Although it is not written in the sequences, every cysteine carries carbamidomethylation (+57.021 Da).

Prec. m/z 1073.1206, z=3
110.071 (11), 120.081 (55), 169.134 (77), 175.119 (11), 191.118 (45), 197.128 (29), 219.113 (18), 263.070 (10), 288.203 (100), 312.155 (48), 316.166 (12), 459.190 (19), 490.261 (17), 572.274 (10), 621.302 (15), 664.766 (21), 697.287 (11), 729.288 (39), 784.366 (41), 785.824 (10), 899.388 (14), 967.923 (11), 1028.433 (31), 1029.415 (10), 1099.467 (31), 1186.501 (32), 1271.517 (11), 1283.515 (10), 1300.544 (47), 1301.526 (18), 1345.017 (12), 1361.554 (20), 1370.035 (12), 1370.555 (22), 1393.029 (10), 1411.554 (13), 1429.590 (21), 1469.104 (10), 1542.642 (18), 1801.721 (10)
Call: AFPVDM[Oxidation]LENCSHEELENSAEDYMSDLR
Estimated confidence: almost certain
PTMs: oxidation on M6
Elemental formula: C133H201N35O52S3
Theoretical neutral mass: 3216.3322 Da
Explained intensity: 73%
Protein: Soluble lamin-associated protein of 75 kDa (FAM169A, Q9Y6X4)
Protein positions: 2-28
Taxon: Homo sapiens
Fragment annotation: {"immonium H": 110.071, "immonium F": 120.081, "internal PV-CO": 169.134, "y1": 175.119, "a2": 191.118, "internal PV": 197.128, "b2": 219.113, "internal DM[Oxidation]": 263.070, "y2": 288.203, "internal PVD": 312.155, "b3": 316.166, "internal PVDM[Oxidation]": 459.190, "y4": 490.261, "internal PVDM[Oxidation]L": 572.274, "y5": 621.302, "y6": 784.366, "y7": 899.388, "y8": 1028.433, "y9": 1099.467, "y10": 1186.501, "y11-NH3": 1283.515, "y11": 1300.544, "y12": 1429.590}

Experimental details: Taxon: Homo sapiens. Sample conditions: clinical group: histologically normal; time: adult; material: retina; extract: basic reversed-phase peptide fractionation; method: basic reversed-phase fractionation, LTQ Orbitrap Elite; fraction: 07. Digestion protease: trypsin. The fragmentation method was HCD.